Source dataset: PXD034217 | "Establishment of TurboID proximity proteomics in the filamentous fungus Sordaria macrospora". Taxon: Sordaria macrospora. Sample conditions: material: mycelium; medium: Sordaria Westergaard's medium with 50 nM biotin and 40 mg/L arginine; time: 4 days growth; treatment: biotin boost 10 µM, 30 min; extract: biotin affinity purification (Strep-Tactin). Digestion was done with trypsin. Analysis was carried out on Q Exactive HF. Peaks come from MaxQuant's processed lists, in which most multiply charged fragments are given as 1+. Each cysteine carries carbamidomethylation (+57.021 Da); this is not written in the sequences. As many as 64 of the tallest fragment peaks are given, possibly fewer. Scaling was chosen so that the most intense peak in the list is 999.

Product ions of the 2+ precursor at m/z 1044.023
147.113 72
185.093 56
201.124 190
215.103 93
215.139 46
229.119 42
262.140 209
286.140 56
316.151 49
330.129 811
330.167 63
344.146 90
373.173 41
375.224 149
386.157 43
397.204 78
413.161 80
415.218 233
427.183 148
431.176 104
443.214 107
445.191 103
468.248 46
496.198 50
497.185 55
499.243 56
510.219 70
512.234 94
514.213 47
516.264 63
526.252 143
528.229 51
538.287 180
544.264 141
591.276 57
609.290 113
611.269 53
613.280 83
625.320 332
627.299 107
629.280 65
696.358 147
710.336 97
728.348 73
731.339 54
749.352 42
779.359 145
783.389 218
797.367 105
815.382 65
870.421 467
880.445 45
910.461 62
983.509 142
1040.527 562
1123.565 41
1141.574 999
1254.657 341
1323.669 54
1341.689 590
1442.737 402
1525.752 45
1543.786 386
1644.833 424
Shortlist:
1. VDDITTTSITGLSSASYIDK 99%
Formula: C89H147N21O36 | Calculated mass: 2086.0318 Da | Bond coverage: 18 of 19
Matched peaks: [(147.113, "y1"), (201.124, "SI internal"), (215.103, "b2"), (215.139, "IT internal"), (229.119, "DI internal"), (262.140, "y2"), (330.129, "b3"), (330.167, "DIT internal"), (344.146, "DDI internal"), (375.224, "y3"), (415.218, "a4"), (443.214, "b4"), (445.191, "DDIT internal"), (516.264, "a5"), (526.252, "b5-H2O"), (538.287, "y4"), (544.264, "b5"), (625.320, "y5"), (627.299, "b6-H2O"), (696.358, "y6"), (728.348, "b7-H2O"), (783.389, "y7"), (815.382, "b8-H2O"), (870.421, "y8"), (983.509, "y9"), (1040.527, "y10"), (1123.565, "y11-H2O"), (1141.574, "y11"), (1254.657, "y12"), (1323.669, "y13-H2O"), (1341.689, "y13"), (1442.737, "y14"), (1543.786, "y15"), (1644.833, "y16")]